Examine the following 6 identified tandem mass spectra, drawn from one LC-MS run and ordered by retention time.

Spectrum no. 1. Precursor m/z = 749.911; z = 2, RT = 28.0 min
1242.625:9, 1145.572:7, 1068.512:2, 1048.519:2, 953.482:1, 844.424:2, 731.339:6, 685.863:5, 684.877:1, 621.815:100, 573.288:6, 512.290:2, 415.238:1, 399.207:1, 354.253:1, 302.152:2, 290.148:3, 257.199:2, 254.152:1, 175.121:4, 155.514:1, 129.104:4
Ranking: {"KKPPGFLPTNEDR": "99%"}
Theoretical neutral mass: 1497.7940 Da
Explained intensity: 93%
Protein: Sodium/iodide cotransporter (SLC5A5, Q92911)
Organism: Homo sapiens
What each peak is: 175.121: y1, 290.148: y2, 731.339: y6, 844.424: y7, 1048.519: y9, 1145.572: y10, 573.288: y10(2+), 1242.625: y11, 621.815: y11(2+), 685.863: y12(2+), 257.199: b2, 354.253: b3, 302.152: int PGF, 399.207: int PPGF, 415.238: int PGFL, 512.290: int PPGFL

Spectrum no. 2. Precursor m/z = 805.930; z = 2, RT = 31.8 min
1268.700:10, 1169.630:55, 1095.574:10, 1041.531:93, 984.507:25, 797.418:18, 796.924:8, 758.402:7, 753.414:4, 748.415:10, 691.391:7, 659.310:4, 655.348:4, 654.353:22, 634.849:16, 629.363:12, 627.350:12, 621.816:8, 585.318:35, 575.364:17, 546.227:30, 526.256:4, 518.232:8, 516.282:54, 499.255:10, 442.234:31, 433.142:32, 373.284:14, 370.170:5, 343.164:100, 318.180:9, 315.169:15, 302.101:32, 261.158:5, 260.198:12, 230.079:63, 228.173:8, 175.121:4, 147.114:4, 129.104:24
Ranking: {"DNLVKGPEELPTGNK": "99%"}
Theoretical neutral mass: 1609.8312 Da
Explained intensity: 76%
Protein: Sodium/iodide cotransporter (SLC5A5, Q92911)
Organism: Homo sapiens
What each peak is: 147.114: y1, 261.158: y2, 318.180: y3, 516.282: y5, 629.363: y6, 758.402: y7, 984.507: y9, 1041.531: y10, 1169.630: y11, 585.318: y11(2+), 1268.700: y12, 634.849: y12(2+), 691.391: y13(2+), 748.415: y14(2+), 230.079: b2, 343.164: b3, 442.234: b4, 627.350: b6, 1095.574: b10, 129.104: y1-H2O, 499.255: y5-NH3, 315.169: a3, 796.924: prec-H2O(2+), 797.418: prec-NH3(2+), 228.173: int VK

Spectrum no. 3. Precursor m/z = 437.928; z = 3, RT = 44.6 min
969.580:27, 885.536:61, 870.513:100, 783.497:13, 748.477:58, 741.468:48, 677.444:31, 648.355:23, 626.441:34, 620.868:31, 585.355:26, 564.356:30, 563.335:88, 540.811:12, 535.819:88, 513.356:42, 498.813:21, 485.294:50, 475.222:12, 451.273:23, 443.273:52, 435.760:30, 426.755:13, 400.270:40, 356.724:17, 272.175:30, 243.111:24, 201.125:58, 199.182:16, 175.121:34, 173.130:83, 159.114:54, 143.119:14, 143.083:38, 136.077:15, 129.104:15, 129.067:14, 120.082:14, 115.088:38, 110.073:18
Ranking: {"AAVTVEDLIKPR": "99%"}
Theoretical neutral mass: 1310.7558 Da
Explained intensity: 57%
Protein: Sodium/iodide cotransporter (SLC5A5, Q92911)
Organism: Homo sapiens
What each peak is: 175.121: y1, 272.175: y2, 400.270: y3, 513.356: y4, 626.441: y5, 741.468: y6, 870.513: y7, 435.760: y7(2+), 969.580: y8, 485.294: y8(2+), 535.819: y9(2+), 585.355: y10(2+), 620.868: y11(2+), 143.083: b2, 426.755: y7-H2O(2+), 115.088: a2, 173.130: int VT-CO, 201.125: int VT

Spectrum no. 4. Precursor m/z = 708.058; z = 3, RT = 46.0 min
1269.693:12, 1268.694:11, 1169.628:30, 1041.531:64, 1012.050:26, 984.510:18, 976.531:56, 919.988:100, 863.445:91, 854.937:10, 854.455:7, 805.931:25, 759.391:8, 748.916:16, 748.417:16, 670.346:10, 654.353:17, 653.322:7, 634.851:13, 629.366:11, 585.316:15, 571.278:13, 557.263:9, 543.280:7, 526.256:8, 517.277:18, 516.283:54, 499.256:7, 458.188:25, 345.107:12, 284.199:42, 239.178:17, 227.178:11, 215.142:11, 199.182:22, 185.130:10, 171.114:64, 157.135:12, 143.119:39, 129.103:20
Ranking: {"VAILDDNLVKGPEELPTGNK": "99%"}
Theoretical neutral mass: 2121.1317 Da
Explained intensity: 84%
Protein: Sodium/iodide cotransporter (SLC5A5, Q92911)
Organism: Homo sapiens
What each peak is: 516.283: y5, 629.366: y6, 984.510: y9, 1041.531: y10, 1169.628: y11, 585.316: y11(2+), 1268.694: y12, 634.851: y12(2+), 748.417: y14(2+), 805.931: y15(2+), 863.445: y16(2+), 919.988: y17(2+), 976.531: y18(2+), 1012.050: y19(2+), 171.114: b2, 284.199: b3, 129.103: y1-H2O, 499.256: y5-NH3, 854.937: y16-NH3(2+), 143.119: a2, 157.135: int AI-CO, 185.130: int AI, 199.182: int IL-CO, 227.178: int IL, 345.107: int DDN, 748.916: y14(2+) M+1, 1269.693: y12 M+1

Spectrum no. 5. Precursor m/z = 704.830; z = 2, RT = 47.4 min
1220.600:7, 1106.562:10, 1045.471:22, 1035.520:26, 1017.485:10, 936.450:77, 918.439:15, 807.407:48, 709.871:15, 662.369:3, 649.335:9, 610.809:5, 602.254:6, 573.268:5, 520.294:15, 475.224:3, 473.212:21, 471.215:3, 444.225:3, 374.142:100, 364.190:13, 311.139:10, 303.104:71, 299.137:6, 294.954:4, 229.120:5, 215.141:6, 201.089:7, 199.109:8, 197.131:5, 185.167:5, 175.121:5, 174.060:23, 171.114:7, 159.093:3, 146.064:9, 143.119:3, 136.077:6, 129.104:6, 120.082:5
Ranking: {"(ac)-MEAVETGERPTF": "99%"}
Theoretical neutral mass: 1407.6340 Da
Explained intensity: 83%
Protein: Sodium/iodide cotransporter (SLC5A5, Q92911)
Organism: Homo sapiens
What each peak is: 364.190: y3, 520.294: y4, 649.335: y5, 807.407: y7, 936.450: y8, 1035.520: y9, 1106.562: y10, 174.060: b1, 303.104: b2, 374.142: b3, 473.212: b4, 602.254: b5, 1045.471: b9, 918.439: y8-H2O, 146.064: a1, 143.119: int AV-CO, 171.114: int AV, 199.109: int PT, 201.089: int EA, 229.120: int VE, 444.225: int TGER, 120.082: Imm-F

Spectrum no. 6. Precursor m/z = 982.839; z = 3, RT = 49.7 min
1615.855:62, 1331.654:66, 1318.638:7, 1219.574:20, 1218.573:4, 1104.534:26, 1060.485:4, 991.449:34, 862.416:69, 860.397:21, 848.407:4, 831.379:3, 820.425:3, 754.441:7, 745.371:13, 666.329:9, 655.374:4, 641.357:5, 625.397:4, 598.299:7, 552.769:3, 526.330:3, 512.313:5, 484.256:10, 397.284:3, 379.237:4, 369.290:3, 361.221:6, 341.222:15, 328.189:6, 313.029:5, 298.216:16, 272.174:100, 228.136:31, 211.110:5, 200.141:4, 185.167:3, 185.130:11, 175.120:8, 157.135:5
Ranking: {"GGPRQVLTLAQNHSRINLMDFNPDPR": "90%"}
Theoretical neutral mass: 2945.5042 Da
Explained intensity: 59%
Protein: Sodium/iodide cotransporter (SLC5A5, Q92911)
Organism: Homo sapiens
What each peak is: 175.120: y1, 272.174: y2, 484.256: y4, 598.299: y5, 745.371: y6, 860.397: y7, 991.449: y8, 1104.534: y9, 552.769: y9(2+), 1218.573: y10, 1331.654: y11, 666.329: y11(2+), 157.135: int LA-CO, 185.130: int LA, 200.141: int QV-CO, 228.136: int QV, 341.222: int QVL

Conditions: Sampled organism(s): Homo sapiens. Spectra were acquired by HCD fragmentation.